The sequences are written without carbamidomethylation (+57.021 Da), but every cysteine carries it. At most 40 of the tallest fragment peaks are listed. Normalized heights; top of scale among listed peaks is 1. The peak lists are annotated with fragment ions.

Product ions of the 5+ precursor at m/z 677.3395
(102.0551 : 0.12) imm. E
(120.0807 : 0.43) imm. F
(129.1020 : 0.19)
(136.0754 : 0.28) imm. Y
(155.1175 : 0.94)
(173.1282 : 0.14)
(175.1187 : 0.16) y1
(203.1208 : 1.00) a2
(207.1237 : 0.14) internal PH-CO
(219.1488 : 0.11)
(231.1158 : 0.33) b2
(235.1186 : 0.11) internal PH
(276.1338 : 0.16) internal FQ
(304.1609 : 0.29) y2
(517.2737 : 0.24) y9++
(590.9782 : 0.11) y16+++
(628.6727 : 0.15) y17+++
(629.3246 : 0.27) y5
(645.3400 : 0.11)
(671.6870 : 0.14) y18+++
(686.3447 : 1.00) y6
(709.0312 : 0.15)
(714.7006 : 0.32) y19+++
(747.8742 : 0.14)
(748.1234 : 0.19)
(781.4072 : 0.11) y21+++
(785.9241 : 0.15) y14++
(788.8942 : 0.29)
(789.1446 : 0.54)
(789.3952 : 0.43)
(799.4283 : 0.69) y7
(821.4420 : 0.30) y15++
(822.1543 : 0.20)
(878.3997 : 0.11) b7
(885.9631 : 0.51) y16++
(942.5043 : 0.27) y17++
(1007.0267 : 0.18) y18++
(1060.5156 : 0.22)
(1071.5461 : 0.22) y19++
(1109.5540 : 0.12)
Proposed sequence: VMFQDKEYSIEEIEAGRIPNPHLGPVEER
Probability: 0.99
Calculated mass: 3381.6663 Da; Share of listed intensity explained: 67%; Bonds covered: 15 of 28; Source protein: Dysferlin (DYSF, O75923); Protein positions: 1721-1749; Taxon: Homo sapiens; Neutral mass: 3381.661 Da

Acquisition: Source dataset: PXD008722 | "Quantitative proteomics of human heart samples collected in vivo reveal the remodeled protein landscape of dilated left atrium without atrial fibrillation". Organism: Homo sapiens. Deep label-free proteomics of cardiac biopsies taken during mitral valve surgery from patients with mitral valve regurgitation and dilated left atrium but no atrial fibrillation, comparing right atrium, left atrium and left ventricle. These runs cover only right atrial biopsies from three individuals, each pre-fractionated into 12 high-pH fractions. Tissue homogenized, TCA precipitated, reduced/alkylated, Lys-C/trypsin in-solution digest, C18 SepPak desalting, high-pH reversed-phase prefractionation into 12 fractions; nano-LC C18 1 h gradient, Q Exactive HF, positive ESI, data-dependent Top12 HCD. Conditions of this sample: material: right atrium biopsy; clinical group: mitral valve regurgitation; fraction: 3. The protein sample was treated with trypsin for digestion. Dissociation method: HCD.